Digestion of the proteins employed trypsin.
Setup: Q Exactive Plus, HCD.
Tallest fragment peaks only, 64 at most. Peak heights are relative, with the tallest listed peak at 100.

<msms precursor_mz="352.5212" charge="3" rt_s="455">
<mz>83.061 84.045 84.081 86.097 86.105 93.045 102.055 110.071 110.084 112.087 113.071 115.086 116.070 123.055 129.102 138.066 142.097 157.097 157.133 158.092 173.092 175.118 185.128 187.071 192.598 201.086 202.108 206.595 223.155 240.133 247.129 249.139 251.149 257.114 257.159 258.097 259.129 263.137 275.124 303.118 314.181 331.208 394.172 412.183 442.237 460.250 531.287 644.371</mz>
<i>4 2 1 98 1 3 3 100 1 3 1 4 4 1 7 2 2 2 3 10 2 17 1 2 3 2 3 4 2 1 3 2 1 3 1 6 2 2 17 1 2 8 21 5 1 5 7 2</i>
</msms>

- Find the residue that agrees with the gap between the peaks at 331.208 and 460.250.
  Difference 129.042, in line with glutamate (E) (residue mass 129.043).

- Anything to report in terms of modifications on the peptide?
  Nope.

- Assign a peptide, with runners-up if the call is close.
  * HHHLAEGVR	99%

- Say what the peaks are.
  84.045 immonium E-H2O; 86.097 immonium L/I; 102.055 immonium E; 110.071 immonium H; 112.087 immonium R-NH3; 129.102 internal GV-CO; 138.066 b2^2; 157.097 internal GV; 157.133 internal LA-CO; 158.092 y1-NH3; 173.092 internal AE-CO; 175.118 y1; 185.128 internal LA; 187.071 internal EG; 201.086 internal AE; 206.595 b3^2; 223.155 internal HL-CO; 247.129 a2; 251.149 internal HL; 257.114 b2-H2O; 257.159 y2-NH3; 263.137 b4^2; 275.124 b2; 314.181 y3-NH3; 331.208 y3; 394.172 b3-H2O; 412.183 b3; 442.237 y4-H2O; 460.250 y4; 531.287 y5; 644.371 y6

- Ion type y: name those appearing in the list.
  y1, y3, y4, y5 and y6.

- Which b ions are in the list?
  b2, b3 and b4.

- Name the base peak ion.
  The ion immonium H gives the peak at m/z 110.071; it corresponds to the immonium ion of histidine.

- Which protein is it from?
  Serine--glyoxylate aminotransferase (EHO51_12220, A0A3G8M626, Methylocystis rosea), residues 277 to 285 (other genes whose proteins hold it: 1).